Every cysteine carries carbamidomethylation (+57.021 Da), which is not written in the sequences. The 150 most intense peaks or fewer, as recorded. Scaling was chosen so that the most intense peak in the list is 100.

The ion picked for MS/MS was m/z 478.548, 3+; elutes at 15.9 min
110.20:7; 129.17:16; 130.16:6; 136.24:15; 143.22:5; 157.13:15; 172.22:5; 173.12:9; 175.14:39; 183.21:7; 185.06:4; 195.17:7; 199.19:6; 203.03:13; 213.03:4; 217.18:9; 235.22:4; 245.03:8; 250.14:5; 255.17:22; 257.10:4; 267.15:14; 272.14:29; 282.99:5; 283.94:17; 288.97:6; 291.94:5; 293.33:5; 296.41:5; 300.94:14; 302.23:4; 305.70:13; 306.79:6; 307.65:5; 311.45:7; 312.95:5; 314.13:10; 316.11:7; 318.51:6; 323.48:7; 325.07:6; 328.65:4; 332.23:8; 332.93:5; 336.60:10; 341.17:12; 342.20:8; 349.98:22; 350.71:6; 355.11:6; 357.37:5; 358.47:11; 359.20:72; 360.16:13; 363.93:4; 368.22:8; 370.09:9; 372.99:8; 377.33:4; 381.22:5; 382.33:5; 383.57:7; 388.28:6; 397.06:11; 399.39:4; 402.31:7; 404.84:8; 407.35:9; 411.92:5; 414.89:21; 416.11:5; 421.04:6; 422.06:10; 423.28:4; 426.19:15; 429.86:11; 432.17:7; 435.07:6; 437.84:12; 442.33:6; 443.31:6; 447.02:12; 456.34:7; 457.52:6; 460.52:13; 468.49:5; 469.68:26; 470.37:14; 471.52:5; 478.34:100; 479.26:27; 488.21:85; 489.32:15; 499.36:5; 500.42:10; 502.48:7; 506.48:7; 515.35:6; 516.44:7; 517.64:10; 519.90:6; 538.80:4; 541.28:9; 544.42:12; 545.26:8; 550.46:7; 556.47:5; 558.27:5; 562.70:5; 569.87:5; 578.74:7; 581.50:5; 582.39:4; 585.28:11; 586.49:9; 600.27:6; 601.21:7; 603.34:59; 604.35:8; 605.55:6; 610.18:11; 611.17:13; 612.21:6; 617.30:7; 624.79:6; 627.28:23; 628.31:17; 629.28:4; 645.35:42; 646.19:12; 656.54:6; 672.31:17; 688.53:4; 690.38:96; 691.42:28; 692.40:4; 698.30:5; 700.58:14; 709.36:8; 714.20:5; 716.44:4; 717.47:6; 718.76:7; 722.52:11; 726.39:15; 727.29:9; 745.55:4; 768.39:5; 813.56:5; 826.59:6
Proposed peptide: NYHETVSDESPR
Probability correct: 99%
Molecular formula: C59H88N18O24
Intensity explained: 35%
Cleavages seen: 7 of 11
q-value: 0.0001
Source protein: Membrane protein insertase YidC (yidC, A9W590)
Position in protein: 118-129
Protein's organism: Methylorubrum extorquens
What each peak is: 175.14 y1, 272.14 y2, 359.20 y3, 488.21 y4, 603.34 y5, 690.38 y6, 645.35 b5, 372.99 b6²⁺, 157.13 y1-H2O, 255.17 y2-NH3, 341.17 y3-H2O, 585.28 y5-H2O, 627.28 b5-H2O, 136.24 imm Y, 360.16 y3 M+1, 489.32 y4 M+1, 604.35 y5 M+1, 646.19 b5 M+1, 691.42 y6 M+1

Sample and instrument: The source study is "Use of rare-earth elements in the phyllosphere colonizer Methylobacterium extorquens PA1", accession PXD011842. Sample origin: Methylorubrum extorquens PA1. Sample conditions: strain: PA1; material: bacterial cells; setting: in planta (Arabidopsis thaliana phyllosphere). Peptides were generated by digestion with trypsin. Data were collected with HCD fragmentation on Orbitrap Fusion. The fragment scans are low resolution (about ±0.5 m/z).